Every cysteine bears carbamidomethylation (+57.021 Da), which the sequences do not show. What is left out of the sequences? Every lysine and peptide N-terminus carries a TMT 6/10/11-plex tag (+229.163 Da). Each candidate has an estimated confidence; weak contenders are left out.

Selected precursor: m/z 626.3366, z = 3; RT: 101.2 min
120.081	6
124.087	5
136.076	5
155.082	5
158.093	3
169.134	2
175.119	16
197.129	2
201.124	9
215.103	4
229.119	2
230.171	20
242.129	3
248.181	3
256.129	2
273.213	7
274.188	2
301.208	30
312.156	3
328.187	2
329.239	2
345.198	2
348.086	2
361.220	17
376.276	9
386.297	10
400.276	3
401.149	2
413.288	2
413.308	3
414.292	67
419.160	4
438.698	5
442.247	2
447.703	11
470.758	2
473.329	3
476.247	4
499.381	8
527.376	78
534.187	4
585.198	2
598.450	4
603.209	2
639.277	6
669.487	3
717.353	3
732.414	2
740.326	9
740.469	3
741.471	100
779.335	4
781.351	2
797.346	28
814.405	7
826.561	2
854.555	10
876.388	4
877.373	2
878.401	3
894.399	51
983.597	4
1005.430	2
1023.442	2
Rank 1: AILVDLEPGTM(+31.99)DSVR
P(correct): 0.90
Modifications: dioxidation on M11
Error: +3.5 ppm
Backbone bonds with an ion: 13 of 14
Observed mass: 1875.988 Da
Order not fixed by the main ion series: V4-D5
Labelled peaks:
internal PG	155.08
y1-NH3	158.09
y1	175.12
internal DL-CO	201.12
internal VD	215.10
internal DL	229.12
intact tag	230.17
internal PGT	256.13
a1	273.21
y2	274.19
b1	301.21
internal LVD	328.19
y3	361.22
a2	386.30
b2	414.29
internal PGTM(+31.99)	419.16
y8-H2O²⁺	438.70
y8²⁺	447.70
y4	476.25
a3	499.38
b3	527.38
internal PGTM(+31.99)D	534.19
y5	639.28
y6	740.33
b5	741.47
y7-H2O	779.34
y7	797.35
a6	826.56
b6	854.56
y8-H2O	876.39
y8-NH3	877.37
y8	894.40
b7	983.60
y9-H2O	1005.43
y9	1023.44

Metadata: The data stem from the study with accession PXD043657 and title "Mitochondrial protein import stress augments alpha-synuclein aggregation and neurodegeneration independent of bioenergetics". The sample derives from Mus musculus. Protease: trypsin. The data come from Orbitrap Fusion Lumos.